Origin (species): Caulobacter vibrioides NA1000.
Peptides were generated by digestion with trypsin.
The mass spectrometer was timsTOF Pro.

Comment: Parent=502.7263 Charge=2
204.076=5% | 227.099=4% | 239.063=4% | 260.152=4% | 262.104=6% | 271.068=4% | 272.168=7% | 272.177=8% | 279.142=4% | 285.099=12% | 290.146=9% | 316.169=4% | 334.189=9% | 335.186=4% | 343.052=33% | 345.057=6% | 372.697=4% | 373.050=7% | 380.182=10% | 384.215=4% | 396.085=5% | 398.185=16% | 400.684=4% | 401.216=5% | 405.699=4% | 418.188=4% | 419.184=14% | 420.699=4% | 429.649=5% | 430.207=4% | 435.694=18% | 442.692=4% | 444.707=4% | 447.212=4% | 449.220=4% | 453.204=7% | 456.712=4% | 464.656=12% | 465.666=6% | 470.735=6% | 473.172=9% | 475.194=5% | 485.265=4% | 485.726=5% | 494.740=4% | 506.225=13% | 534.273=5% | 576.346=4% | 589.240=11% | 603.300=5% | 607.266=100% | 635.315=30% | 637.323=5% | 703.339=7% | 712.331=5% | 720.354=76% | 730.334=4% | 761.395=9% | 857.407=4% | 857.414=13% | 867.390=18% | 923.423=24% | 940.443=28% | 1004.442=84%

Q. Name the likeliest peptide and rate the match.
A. M(ox)HLTSEDR
Conf.: high, 99%

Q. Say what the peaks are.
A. y5 (607.266), precursor (1004.442), y6 (720.354), b3 (398.185), y3 (419.184), y4 (506.225), y7 (857.414), b2 (285.099), b3-H2O (380.182), y2 (290.146), b3-CH4SO (334.189), y6-NH3 (703.339), y7-NH3(2+) (420.699)

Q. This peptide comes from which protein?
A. Carboxypeptidase G2 (CCNA_01677, A0A0H3C8N3), residues 1 to 8.

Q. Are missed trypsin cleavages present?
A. The peptide contains none.